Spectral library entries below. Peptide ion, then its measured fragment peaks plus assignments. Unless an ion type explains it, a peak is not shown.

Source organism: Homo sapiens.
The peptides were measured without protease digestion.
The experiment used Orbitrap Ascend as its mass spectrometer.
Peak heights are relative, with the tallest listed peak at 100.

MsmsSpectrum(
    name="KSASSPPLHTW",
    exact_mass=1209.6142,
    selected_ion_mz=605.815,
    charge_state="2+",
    msms={110.0713: (10, "imm H"), 159.0914: (1, "imm W"), 198.1240: (2, "b2-H2O+"), 205.0975: (3, "y1+"), 216.1342: (2, "b2+"), 239.1137: (3, "int HT"), 251.1491: (1, "int LH"), 306.1451: (12, "y2+"), 308.1973: (1, "int PPL"), 356.1923: (2, "b4-H2O+"), 374.2021: (2, "b4+"), 425.1916: (4, "y3-H2O+"), 445.2556: (2, "int PPLH"), 461.2362: (4, "b5+"), 494.7643: (2, "b10-H2O++"), 635.3290: (2, "y5-H2O+"), 653.3419: (3, "y5+"), 732.3873: (7, "y6-H2O+"), 740.4313: (1, "a8+"), 750.3930: (25, "y6+"), 768.4249: (19, "b8+"), 819.4151: (2, "y7-H2O+"), 837.4275: (3, "y7+"), 877.4865: (5, "a9+"), 887.4713: (2, "b9-H2O+"), 905.4871: (33, "b9+"), 924.4525: (5, "y8+"), 977.4830: (4, "y9-H2O+"), 995.4931: (7, "y9+"), 1006.5338: (24, "b10+"), 1064.5159: (10, "y10-H2O+"), 1082.5278: (15, "y10+"), 1210.6179: (100, "prec+")}
)
Conf.: almost certain

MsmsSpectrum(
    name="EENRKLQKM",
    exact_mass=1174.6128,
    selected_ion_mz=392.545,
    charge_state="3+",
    msms={150.0585: (21, "y1+"), 231.0975: (14, "a2+"), 241.0830: (11, "b2-H2O+"), 278.1533: (22, "y2+"), 349.5278: (11, "y8+++"), 355.1254: (9, "b3-H2O+"), 376.7062: (14, "b6-H2O++"), 388.2032: (10, "y3-H2O+"), 449.7418: (16, "b7++"), 459.2714: (18, "y7++"), 505.2794: (12, "b8-NH3++"), 511.2269: (28, "b4-H2O+"), 523.7919: (5, "y8++"), 639.3240: (26, "b5-H2O+"), 657.3339: (16, "b5+"), 752.4071: (22, "b6-H2O+"), 898.4718: (12, "b7+"), 1008.5598: (55, "b8-H2O+"), 1026.5679: (100, "b8+")}
)
Conf.: almost certain

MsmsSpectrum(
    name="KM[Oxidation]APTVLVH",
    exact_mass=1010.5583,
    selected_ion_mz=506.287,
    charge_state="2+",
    msms={110.0712: (27, "imm H"), 156.0768: (100, "y1+"), 212.1397: (9, "b2-CH4SO+"), 237.1349: (4, "y2-H2O+"), 255.1453: (22, "y2+"), 259.1120: (4, "b2-NH3+"), 276.1385: (5, "b2+"), 280.1658: (5, "int PTV-H2O"), 283.1765: (7, "b3-CH4SO+"), 298.1761: (3, "int PTV"), 347.1743: (4, "b3+"), 368.2296: (6, "y3+"), 411.2600: (12, "int PTVL"), 497.7745: (12, "prec-NH3++"), 510.3282: (7, "int PTVLV"), 580.3453: (4, "b6-CH4SO+"), 626.3348: (3, "b6-H2O+"), 644.3430: (19, "b6+"), 665.3958: (22, "y6+"), 693.4307: (8, "b7-CH4SO+"), 736.4371: (29, "y7+"), 740.4061: (3, "b7-NH3+"), 757.4243: (22, "b7+"), 792.4988: (29, "b8-CH4SO+"), 819.4753: (6, "y8-CH4SO+"), 838.4901: (3, "b8-H2O+"), 856.4958: (53, "b8+"), 883.4674: (24, "y8+")}
)
Conf.: almost certain